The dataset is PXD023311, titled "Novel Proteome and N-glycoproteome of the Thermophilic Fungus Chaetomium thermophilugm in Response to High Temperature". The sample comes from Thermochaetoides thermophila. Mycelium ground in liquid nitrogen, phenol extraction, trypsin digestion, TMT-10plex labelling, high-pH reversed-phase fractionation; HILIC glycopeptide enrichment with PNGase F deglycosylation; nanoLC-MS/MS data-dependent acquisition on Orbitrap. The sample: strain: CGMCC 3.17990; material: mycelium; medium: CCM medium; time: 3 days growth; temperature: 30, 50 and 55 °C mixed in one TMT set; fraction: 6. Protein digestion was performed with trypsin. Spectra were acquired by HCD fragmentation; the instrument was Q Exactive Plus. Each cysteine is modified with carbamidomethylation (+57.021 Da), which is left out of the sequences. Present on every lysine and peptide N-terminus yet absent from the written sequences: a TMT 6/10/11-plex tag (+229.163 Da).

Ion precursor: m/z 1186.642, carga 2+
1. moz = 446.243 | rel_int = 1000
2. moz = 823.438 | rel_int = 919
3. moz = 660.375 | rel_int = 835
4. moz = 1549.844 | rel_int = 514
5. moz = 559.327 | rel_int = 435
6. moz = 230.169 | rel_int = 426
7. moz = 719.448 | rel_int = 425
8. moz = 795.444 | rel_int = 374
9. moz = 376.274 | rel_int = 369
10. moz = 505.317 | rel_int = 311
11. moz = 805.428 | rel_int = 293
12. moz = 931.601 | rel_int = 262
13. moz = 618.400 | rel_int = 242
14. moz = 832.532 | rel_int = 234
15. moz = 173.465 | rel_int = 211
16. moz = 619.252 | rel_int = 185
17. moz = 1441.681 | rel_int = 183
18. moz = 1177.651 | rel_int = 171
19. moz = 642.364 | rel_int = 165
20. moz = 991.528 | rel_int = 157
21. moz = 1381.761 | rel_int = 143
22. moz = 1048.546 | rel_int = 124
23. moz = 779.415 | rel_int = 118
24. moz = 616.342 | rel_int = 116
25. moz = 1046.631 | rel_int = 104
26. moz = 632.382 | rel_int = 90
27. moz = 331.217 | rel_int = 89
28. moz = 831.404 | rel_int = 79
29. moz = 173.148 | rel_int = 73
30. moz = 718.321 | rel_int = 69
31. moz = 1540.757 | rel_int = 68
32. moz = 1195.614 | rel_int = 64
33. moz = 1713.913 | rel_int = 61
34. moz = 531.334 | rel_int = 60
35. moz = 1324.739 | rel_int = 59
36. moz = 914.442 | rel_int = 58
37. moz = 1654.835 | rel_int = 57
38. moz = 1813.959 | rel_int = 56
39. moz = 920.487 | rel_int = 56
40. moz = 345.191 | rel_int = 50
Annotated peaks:
446.243: b(2)+
823.438: b(5)+
660.375: b(4)+
1549.844: y(12)+
559.327: b(3)+
230.169: whole tag
719.448: y(4)+
795.444: a(5)+
376.274: y(1)+
505.317: y(2)+
805.428: b(5)-H2O+
931.601: y(6)+
618.400: y(3)+
832.532: y(5)+
619.252: int PAGFMD
1441.681: b(11)+
642.364: b(4)-H2O+
991.528: b(7)+
1381.761: y(10)+
1048.546: b(8)+
1046.631: y(7)+
632.382: a(4)+
331.217: b(1)+
1540.757: b(12)+
1195.614: b(9)+
531.334: a(3)+
1324.739: y(9)+
1813.959: y(14)+
920.487: b(6)+
Call: TDITYPAGFMDVITIEK
How sure: very high
Backbone bonds with an ion: 16 of 16 | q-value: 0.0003 | Protein: 40S ribosomal protein S4 (CTHT_0012920, G0S1A6) | Residues: 78-94